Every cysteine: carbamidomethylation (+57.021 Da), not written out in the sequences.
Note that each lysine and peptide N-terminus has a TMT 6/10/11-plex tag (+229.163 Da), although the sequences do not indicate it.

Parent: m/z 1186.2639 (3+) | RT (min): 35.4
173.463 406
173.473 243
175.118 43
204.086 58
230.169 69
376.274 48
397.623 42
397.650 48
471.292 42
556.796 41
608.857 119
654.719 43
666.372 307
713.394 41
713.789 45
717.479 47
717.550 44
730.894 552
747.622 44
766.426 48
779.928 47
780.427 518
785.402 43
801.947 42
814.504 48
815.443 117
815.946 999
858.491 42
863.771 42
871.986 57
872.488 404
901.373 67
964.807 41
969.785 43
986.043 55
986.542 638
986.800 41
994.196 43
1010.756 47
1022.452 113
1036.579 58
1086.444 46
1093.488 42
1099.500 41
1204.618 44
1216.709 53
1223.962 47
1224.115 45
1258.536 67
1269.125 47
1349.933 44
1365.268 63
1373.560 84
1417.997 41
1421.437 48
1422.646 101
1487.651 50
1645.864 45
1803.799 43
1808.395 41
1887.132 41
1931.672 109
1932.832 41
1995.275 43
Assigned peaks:
- 175.118: y1
- 901.373: y7
- 1086.444: y9
- 1258.536: y11
- 1373.560: y12
- 1216.709: b6
- 608.857: b6++
- 666.372: b7++
- 730.894: b8++
- 780.427: b9++
- 815.946: b10++
- 872.488: b11++
- 986.542: b13++
- 1022.452: y9-CH4SO
- 1093.488: y10-CH4SO
- 1422.646: y13-CH4SO
- 858.491: b3-NH3
- 230.169: whole tag
Match: KQCIIDDEVALLDVLDTAGQEEYSAM[Oxidation]R, probable, 90%
Formula: C146[13C]8H252N36[15N]2O53S2
Theoretical neutral mass: 3555.7842 Da
Matched intensity: 60%
Cleavages seen: 12 of 26
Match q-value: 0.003
Precursor neutral mass: 3555.770 Da

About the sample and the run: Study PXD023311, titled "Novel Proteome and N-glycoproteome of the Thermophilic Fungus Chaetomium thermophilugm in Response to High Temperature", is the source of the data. Source species: Thermochaetoides thermophila. Recorded for this sample: strain: CGMCC 3.17990; material: mycelium; medium: CCM medium; time: 3 days growth; temperature: 30, 50 and 55 °C mixed in one TMT set; fraction: 10. Enzyme: trypsin. Instrument = Q Exactive Plus; fragmentation = HCD.